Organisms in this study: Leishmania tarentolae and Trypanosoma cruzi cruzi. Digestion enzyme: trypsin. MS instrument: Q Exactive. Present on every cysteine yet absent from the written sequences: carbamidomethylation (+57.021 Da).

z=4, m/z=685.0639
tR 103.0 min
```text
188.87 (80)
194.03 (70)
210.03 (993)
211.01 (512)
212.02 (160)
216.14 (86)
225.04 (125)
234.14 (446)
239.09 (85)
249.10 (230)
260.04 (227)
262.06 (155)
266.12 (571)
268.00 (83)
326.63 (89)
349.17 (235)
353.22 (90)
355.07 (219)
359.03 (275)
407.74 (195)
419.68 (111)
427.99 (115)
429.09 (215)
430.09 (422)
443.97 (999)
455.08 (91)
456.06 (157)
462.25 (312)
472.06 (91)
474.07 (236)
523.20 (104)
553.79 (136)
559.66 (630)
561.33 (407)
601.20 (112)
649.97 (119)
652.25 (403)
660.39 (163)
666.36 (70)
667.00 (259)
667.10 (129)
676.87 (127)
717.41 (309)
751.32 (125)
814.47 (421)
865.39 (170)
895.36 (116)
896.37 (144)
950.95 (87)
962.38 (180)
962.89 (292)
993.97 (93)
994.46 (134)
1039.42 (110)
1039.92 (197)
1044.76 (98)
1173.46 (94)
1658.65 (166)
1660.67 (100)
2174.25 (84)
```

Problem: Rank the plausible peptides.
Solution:
1. HQPCEVSGLWEHCTSDPGVVLDSK (99%)

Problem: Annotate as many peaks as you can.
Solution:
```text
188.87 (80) [?]
194.03 (70) [?]
210.03 (993) [?]
211.01 (512) [?]
212.02 (160) [?]
216.14 (86) [y2-H2O]
225.04 (125) [?]
234.14 (446) [y2]
239.09 (85) [?]
249.10 (230) [b2-NH3]
260.04 (227) [?]
262.06 (155) [?]
266.12 (571) [b2]
268.00 (83) [?]
326.63 (89) [b5(2+)]
349.17 (235) [y3]
353.22 (90) [internal PGVV]
355.07 (219) [?]
359.03 (275) [?]
407.74 (195) [y8(2+)]
419.68 (111) [b7(2+)]
427.99 (115) [?]
429.09 (215) [?]
430.09 (422) [?]
443.97 (999) [?]
455.08 (91) [?]
456.06 (157) [?]
462.25 (312) [y4]
472.06 (91) [?]
474.07 (236) [?]
523.20 (104) [b4]
553.79 (136) [?]
559.66 (630) [?]
561.33 (407) [y5]
601.20 (112) [?]
649.97 (119) [?]
652.25 (403) [b5]
660.39 (163) [y6]
666.36 (70) [?]
667.00 (259) [?]
667.10 (129) [?]
676.87 (127) [?]
717.41 (309) [y7]
751.32 (125) [b6]
814.47 (421) [y8]
865.39 (170) [y15(2+)]
895.36 (116) [b8]
896.37 (144) [b15-NH3(2+)]
950.95 (87) [?]
962.38 (180) [b16(2+)]
962.89 (292) [?]
993.97 (93) [y18(2+)]
994.46 (134) [?]
1039.42 (110) [b18(2+)]
1039.92 (197) [b18(2+)+i]
1044.76 (98) [?]
1173.46 (94) [?]
1658.65 (166) [?]
1660.67 (100) [?]
2174.25 (84) [?]
```